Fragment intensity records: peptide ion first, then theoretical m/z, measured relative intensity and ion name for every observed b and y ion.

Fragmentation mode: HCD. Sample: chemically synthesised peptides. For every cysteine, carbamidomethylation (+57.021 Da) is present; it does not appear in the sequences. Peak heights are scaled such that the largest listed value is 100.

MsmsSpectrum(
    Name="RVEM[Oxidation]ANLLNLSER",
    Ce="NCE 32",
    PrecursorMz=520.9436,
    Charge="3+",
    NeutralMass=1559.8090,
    masses=[175.119,256.177,266.631,302.150,304.162,359.171,385.219,391.194,415.713,504.278,532.255,585.819,603.292,618.321,653.327,717.335,731.405,830.419,844.489,943.503,958.532,1057.546],
    heights=[9,2,13,6,3,15,9,23,19,20,21,1,11,100,6,48,36,31,7,3,2,2],
    assignment=["y1","b2","b4^2","b5^2","y2","b6^2","b3","y3","b7^2","y4","b4","b10^2","b5","y5","y11^2","b6","y6","b7","y7","b8","y8","b9"]
)

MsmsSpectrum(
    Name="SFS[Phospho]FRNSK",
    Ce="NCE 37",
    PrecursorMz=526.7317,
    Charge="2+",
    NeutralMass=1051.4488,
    masses=[147.113,234.145,235.108,326.182,348.188,504.289,651.357,818.356],
    heights=[38,19,25,9,12,23,100,9],
    assignment=["y1","y2","b2","y5^2","y3","y4","y5","y6"]
)

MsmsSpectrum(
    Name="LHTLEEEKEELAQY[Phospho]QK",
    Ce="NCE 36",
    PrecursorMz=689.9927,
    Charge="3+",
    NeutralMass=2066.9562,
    masses=[147.113,251.150,275.171,352.198,480.215,518.201,594.325,608.784,619.799,646.260,673.305,717.297,723.367,737.827,802.348,830.381,852.410,858.890,909.414,959.423,980.505,1088.466,1216.561],
    heights=[14,100,8,17,1,31,6,4,1,19,1,44,5,1,2,24,7,4,13,12,2,11,6],
    assignment=["y1","b2","y2","b3","y7^2","y3","b5","y9^2","b10^2","y4","y10^2","y5","b6","y11^2","y12^2","y6","b7","y13^2","y14^2","y7","b8","y8","y9"]
)

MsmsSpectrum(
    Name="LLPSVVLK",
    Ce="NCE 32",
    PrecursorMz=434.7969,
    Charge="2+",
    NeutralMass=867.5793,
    masses=[147.113,227.175,260.197,321.713,359.265,458.334,545.366,642.419,755.503],
    heights=[20,18,15,59,16,12,27,100,1],
    assignment=["y1","b2","y2","y6^2","y3","y4","y5","y6","y7"]
)

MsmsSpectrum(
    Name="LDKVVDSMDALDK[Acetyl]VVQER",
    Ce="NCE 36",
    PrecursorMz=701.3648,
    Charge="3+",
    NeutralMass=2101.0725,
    masses=[175.119,229.118,304.162,357.213,400.735,432.220,456.282,502.242,531.289,555.350,630.357,670.377,757.409,800.462,888.450,915.489,1003.477,1028.573,1074.514,1099.611,1187.598,1214.638,1302.625],
    heights=[31,13,19,7,2,43,24,3,100,20,80,12,11,55,6,87,15,21,14,8,3,4,8],
    assignment=["y1","b2","y2","b3","y6^2","y3","b4","b9^2","y4","b5","y5","b6","b7","y6","b8","y7","b9","y8","b10","y9","b11","y10","b12"]
)

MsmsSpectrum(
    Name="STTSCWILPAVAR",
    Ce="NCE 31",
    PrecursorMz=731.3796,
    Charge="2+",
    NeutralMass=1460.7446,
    masses=[175.119,189.087,246.156,290.135,345.224,377.167,416.262,513.314,537.197,543.300,626.398,723.277,739.482,836.361,925.562,1085.592,1172.625,1273.672],
    heights=[6,11,10,3,3,2,3,100,3,4,84,4,75,3,64,25,18,6],
    assignment=["y1","b2","y2","b3","y3","b4","y4","y5","b5","y9^2","y6","b6","y7","b7","y8","y9","y10","y11"]
)

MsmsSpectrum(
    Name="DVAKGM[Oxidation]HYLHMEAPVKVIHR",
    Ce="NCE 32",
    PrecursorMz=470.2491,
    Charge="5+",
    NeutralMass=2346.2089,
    masses=[156.593,175.119,213.135,215.103,262.669,283.520,286.140,312.178,326.716,350.214,376.250,378.179,390.190,393.894,424.777,425.262,439.580,460.295,471.256,476.885,477.275,500.564,524.330,524.817,531.629,577.315,584.782,590.337,618.292,626.327,645.334,650.302,652.425,658.866,688.033,714.824,715.408,750.342,751.494,755.350,796.940,798.869,848.403,848.547,919.584,1048.626,1179.667],
    heights=[4,43,11,25,22,4,2,50,18,1,3,4,2,2,34,100,14,27,2,8,4,7,77,12,6,11,10,18,3,2,20,2,29,15,2,6,4,13,6,3,3,1,1,9,3,2,1],
    assignment=["y2^2","y1","y3^2","b2","y4^2","y7^3","b3","y2","y5^2","y9^3","y6^2","b7^2","b10^3","y10^3","y7^2","y3","y11^3","y8^2","b5","b12^3","y12^3","b13^3","y4","y9^2","y13^3","y14^3","b10^2","y10^2","b6","y15^3","y16^3","b11^2","y5","y11^2","y17^3","b12^2","y12^2","b13^2","y6","b7","y13^2","b14^2","b15^2","y7","y8","y9","y10"]
)

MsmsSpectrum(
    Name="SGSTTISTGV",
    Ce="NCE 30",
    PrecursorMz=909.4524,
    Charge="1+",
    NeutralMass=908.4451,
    masses=[175.108,232.093,276.155,333.140,363.187,434.188,476.271,547.272,577.319,634.304,735.352],
    heights=[25,25,41,22,38,100,28,59,16,28,12],
    assignment=["y2","b3","y3","b4","y4","b5","y5","b6","y6","b7","b8"]
)

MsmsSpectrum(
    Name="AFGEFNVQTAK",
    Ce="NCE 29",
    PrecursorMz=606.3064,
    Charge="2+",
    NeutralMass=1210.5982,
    masses=[147.113,218.150,219.113,276.134,319.198,404.222,405.177,447.256,546.325,570.788,660.367,807.436,936.479,993.500,1140.568],
    heights=[5,5,29,15,13,3,5,16,11,6,19,45,14,100,1],
    assignment=["y1","y2","b2","b3","y3","y7^2","b4","y4","y5","y10^2","y6","y7","y8","y9","y10"]
)

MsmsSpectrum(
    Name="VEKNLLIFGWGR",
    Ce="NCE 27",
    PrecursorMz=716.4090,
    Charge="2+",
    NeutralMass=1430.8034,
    masses=[175.119,229.118,232.140,357.213,475.241,584.340,602.353,622.310,666.875,697.424,735.394,810.508,848.478,957.577,961.562,1075.605,1203.700],
    heights=[6,10,11,4,24,38,100,61,22,23,58,23,76,5,39,72,14],
    assignment=["y1","b2","y2","b3","y4","b5","y10^2","y5","y11^2","b6","y6","b7","y7","b8","y8","y9","y10"]
)

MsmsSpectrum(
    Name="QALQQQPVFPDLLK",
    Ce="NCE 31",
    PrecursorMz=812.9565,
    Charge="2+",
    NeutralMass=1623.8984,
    masses=[147.113,200.103,260.197,313.187,373.281,441.246,464.779,488.308,569.304,585.361,697.363,732.429,831.497,893.484,928.550,1056.609,1184.667,1312.726,1425.810],
    heights=[11,14,14,26,14,9,4,3,9,82,6,34,4,1,100,7,10,4,3],
    assignment=["y1","b2","y2","b3","y3","b4","y8^2","y4","b5","y5","b6","y6","y7","b8","y8","y9","y10","y11","y12"]
)